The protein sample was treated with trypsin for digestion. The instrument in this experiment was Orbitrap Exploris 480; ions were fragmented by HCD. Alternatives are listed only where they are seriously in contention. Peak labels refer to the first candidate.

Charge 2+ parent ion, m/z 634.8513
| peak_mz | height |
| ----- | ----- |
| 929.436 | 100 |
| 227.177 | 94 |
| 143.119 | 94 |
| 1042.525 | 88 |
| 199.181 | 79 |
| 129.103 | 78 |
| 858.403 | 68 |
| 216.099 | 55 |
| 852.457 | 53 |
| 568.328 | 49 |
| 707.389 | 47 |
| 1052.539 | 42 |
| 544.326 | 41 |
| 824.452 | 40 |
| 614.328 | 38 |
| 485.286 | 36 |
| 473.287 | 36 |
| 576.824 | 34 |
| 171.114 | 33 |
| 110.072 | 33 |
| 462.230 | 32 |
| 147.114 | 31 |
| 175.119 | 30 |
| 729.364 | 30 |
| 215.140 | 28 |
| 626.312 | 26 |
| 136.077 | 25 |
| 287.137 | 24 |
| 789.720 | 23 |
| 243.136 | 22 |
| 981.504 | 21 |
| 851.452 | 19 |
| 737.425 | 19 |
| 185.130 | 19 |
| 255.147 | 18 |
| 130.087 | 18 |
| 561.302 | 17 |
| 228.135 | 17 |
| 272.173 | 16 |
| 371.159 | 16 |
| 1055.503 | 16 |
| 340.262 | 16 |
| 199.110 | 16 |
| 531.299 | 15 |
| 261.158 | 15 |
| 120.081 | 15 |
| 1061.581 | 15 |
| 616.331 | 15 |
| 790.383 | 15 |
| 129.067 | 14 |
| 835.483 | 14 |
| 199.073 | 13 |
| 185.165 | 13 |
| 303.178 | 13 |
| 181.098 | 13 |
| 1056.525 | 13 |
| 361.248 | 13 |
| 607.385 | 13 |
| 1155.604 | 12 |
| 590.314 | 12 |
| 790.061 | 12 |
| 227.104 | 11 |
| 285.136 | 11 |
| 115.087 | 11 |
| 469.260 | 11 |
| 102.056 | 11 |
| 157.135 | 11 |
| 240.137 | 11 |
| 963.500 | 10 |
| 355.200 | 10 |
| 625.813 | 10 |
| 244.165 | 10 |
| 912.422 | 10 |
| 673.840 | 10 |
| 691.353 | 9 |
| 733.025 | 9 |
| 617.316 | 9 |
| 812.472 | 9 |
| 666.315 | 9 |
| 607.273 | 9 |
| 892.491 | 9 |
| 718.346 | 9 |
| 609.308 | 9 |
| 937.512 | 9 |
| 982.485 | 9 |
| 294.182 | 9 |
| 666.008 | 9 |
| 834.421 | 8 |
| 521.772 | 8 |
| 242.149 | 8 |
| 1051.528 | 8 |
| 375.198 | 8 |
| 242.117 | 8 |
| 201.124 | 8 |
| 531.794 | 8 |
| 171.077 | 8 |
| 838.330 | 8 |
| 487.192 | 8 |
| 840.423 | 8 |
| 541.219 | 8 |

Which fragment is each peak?
immonium E (102.056), y1 (175.119), a2 (199.181), b2 (227.177), b3 (340.262), y4 (485.286), y9++ (521.772), y5 (614.328), y6 (729.364), y7 (858.403), y8-NH3 (912.422), y8 (929.436), y9 (1042.525), y10 (1155.604)

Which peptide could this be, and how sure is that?
ILLAEDEPVNR - confident, 99%

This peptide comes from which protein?
histidine kinase (C3Y92_19400, A0A4P6HUV4, Solidesulfovibrio carbinolicus), residues 461 to 471.